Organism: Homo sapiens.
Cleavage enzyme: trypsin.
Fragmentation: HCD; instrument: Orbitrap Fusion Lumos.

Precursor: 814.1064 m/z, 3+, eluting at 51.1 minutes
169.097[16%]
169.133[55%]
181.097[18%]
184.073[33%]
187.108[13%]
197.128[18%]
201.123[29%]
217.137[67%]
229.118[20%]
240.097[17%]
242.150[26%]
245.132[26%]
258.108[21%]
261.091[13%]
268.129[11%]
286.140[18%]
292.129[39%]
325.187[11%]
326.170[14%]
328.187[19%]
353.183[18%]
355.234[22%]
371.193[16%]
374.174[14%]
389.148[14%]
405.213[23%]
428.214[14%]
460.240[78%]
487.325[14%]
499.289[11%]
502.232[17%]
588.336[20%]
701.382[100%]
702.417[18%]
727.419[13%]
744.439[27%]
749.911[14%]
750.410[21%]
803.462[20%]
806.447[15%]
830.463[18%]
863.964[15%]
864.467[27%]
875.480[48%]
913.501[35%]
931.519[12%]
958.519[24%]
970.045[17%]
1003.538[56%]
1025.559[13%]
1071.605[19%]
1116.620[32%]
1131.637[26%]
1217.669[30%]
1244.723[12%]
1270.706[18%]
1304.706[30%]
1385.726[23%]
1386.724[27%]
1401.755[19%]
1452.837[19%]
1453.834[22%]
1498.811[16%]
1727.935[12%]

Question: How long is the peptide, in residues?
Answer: 21 amino acid residues.

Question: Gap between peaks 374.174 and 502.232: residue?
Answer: The spacing of 128.058 matches glutamine (Q), whose residue mass is 128.059.

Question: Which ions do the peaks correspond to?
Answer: y4 460.240, y5 +K 588.336, y7 +EL 830.463, y8 +Q 958.519, y9 +L 1071.605, y11 +AQ 1270.706, y12 +D 1385.726, y13 +L 1498.811, y13^2 749.911, y14^2 +I 806.447, y15^2 +D 863.964, y16^2 +V 913.501, y17^2 +L 970.045, b2 +LM 245.132, b3 +E 374.174, b4 +Q 502.232, y18-NH3^2 1025.559, a2 217.137, LVD internal 328.187, EQL-H2O internal 353.183, EQL internal 371.193, MEQ internal 389.148, LDAQ internal 428.214, QELK internal 499.289, y13^2 iso1 750.410, y15^2 iso1 864.467, y12 iso1 1386.724

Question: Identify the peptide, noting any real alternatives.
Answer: LMEQLVDILDAQLQELKPSEK
Estimated confidence: confident

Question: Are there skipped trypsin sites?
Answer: It has none.

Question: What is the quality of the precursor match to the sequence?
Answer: Calculated m/z: 814.1050; error: +1.8 ppm.